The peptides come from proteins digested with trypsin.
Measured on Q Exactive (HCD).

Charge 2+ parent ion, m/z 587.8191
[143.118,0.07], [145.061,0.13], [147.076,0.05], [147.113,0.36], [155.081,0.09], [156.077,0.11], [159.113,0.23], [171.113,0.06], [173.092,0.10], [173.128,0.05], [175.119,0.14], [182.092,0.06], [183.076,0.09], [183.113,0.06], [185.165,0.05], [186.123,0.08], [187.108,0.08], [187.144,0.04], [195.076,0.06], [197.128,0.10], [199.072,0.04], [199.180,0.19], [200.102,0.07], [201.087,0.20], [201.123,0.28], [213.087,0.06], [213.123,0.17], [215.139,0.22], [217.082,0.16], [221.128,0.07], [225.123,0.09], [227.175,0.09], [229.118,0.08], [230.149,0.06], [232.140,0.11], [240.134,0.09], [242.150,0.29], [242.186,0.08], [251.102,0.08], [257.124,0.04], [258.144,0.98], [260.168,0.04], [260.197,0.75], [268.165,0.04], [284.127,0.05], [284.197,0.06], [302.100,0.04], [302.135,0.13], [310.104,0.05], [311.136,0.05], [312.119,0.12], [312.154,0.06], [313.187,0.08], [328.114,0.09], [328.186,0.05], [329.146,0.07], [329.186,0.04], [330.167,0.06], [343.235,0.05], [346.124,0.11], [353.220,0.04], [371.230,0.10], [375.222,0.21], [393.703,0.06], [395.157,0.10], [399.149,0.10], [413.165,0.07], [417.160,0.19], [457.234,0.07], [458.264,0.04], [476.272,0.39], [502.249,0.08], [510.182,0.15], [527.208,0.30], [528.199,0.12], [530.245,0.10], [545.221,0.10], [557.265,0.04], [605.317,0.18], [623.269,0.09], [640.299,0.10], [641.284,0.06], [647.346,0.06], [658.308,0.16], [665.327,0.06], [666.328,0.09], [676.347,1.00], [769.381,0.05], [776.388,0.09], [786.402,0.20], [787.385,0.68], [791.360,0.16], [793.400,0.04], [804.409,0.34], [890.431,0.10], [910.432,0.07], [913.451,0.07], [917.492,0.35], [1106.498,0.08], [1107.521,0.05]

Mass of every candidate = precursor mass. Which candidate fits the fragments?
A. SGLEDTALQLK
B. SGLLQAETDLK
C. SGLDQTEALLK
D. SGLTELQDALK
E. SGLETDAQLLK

SGLLQAETDLK, candidate B. Matched b and y ions: 6 for A, 11 for B, 5 for C, 5 for D and 5 for E.

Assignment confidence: very high
Interpreted peaks: {"147.113": "y1", "260.197": "y2", "375.222": "y3", "476.272": "y4", "605.317": "y5", "676.347": "y6", "804.409": "y7", "917.492": "y8", "145.061": "b2", "258.144": "b3", "371.230": "b4", "242.186": "y2-H2O", "458.264": "y4-H2O", "330.167": "y6-NH3^2", "786.402": "y7-H2O", "787.385": "y7-NH3", "393.703": "y7-H2O^2", "240.134": "b3-H2O", "353.220": "b4-H2O", "230.149": "a3", "343.235": "a4", "143.118": "internal GL-CO", "171.113": "internal GL", "173.092": "internal AE-CO", "183.076": "internal AE-H2O", "199.072": "internal TD-H2O", "199.180": "internal LL-CO", "200.102": "internal QA", "201.087": "internal AE", "201.123": "internal DL-CO", "217.082": "internal TD", "227.175": "internal LL", "229.118": "internal DL", "242.150": "internal LQ", "284.197": "internal GLL", "302.135": "internal AET", "311.136": "internal QAE-H2O", "313.187": "internal LQA", "328.114": "internal ETD-H2O", "329.146": "internal QAE", "346.124": "internal ETD", "417.160": "internal AETD"}